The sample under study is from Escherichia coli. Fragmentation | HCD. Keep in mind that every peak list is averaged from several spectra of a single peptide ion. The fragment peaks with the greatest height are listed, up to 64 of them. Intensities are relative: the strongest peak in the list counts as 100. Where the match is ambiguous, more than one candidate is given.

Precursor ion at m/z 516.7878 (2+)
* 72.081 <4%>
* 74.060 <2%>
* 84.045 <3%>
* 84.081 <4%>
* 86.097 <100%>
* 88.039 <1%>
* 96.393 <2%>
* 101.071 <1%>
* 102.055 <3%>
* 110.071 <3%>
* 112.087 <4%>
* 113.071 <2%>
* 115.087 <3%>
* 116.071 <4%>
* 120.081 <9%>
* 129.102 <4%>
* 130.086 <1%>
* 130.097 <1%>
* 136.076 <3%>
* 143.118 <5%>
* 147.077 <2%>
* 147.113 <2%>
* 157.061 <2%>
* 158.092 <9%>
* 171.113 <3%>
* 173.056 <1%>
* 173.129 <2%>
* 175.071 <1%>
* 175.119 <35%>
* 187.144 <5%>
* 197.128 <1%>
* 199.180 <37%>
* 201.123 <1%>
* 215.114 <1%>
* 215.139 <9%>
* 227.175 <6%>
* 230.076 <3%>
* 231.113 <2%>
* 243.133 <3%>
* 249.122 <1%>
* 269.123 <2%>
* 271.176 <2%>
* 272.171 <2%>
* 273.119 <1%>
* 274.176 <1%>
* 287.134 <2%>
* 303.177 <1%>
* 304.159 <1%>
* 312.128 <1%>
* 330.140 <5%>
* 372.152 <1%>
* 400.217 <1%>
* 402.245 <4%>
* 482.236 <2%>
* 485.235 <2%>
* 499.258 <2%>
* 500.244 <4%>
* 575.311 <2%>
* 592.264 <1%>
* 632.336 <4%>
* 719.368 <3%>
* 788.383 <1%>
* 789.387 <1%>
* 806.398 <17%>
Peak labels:
74.060: immonium T
84.045: immonium E-H2O
86.097: immonium L/I
102.055: immonium E
112.087: immonium R-NH3
147.077: int SS-CO
157.061: int SS-H2O
158.092: y1-NH3
173.129: int IS-CO
175.071: int SS
175.119: y1
187.144: int TL-CO
197.128: int TL-H2O
199.180: a2
201.123: int IS
215.139: int TL
227.175: b2
243.133: int LE
287.134: y2-NH3
304.159: y2
400.217: y3-NH3
575.311: y5
632.336: y6
719.368: y7
788.383: y8-H2O
806.398: y8
Best candidate: LISSGGTLER
Probability: 99%
Mods: none
Chemical formula: C43H77N13O16
Monoisotopic mass: 1031.5611 Da
Species: Escherichia coli
Stretches of unproven order: G6-L8